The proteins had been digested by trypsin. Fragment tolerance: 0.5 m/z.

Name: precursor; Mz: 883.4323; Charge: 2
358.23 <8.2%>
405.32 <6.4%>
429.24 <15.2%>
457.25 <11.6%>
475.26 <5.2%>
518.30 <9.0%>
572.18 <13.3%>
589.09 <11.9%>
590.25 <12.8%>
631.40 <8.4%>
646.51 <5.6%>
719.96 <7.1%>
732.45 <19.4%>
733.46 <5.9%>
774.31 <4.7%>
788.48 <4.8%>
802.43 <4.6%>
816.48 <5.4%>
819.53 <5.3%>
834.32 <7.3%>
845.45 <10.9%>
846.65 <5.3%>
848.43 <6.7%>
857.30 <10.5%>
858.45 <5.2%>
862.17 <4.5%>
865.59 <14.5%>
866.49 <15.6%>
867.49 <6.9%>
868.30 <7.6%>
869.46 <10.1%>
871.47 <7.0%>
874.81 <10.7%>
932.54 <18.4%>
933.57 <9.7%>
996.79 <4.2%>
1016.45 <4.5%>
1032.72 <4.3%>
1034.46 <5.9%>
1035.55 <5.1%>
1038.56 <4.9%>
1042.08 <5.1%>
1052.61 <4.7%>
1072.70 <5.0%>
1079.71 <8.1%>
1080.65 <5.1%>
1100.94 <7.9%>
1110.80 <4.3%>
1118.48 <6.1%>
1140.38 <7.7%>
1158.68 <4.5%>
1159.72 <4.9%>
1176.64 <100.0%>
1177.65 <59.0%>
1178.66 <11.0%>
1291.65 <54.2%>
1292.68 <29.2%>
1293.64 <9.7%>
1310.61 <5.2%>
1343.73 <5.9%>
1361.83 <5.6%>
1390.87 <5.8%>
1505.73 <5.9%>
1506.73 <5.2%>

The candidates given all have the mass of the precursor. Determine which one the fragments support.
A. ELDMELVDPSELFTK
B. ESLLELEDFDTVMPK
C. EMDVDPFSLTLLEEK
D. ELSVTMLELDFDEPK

The answer is C. A count of matched b and y ions gives 4 for A, 2 for B, 18 for C and 3 for D.

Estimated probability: 99%
Peak annotations: 358.23 -> b3-H2O, 405.32 -> y3, 457.25 -> b4-H2O, 475.26 -> b4, 518.30 -> y4, 572.18 -> b5-H2O, 589.09 -> y10++, 590.25 -> b5, 631.40 -> y5, 646.51 -> y11++, 732.45 -> y6, 733.46 -> y6 isotope, 816.48 -> b7-H2O, 834.32 -> b7, 845.45 -> y7, 846.65 -> y7 isotope, 932.54 -> y8, 933.57 -> y8 isotope, 1016.45 -> b9-H2O, 1034.46 -> b9, 1079.71 -> y9, 1080.65 -> y9 isotope, 1158.68 -> y10-H2O, 1159.72 -> y10-NH3, 1176.64 -> y10, 1177.65 -> y10 isotope, 1291.65 -> y11, 1292.68 -> y11 isotope, 1343.73 -> b12-H2O, 1390.87 -> y12, 1505.73 -> y13, 1506.73 -> y13 isotope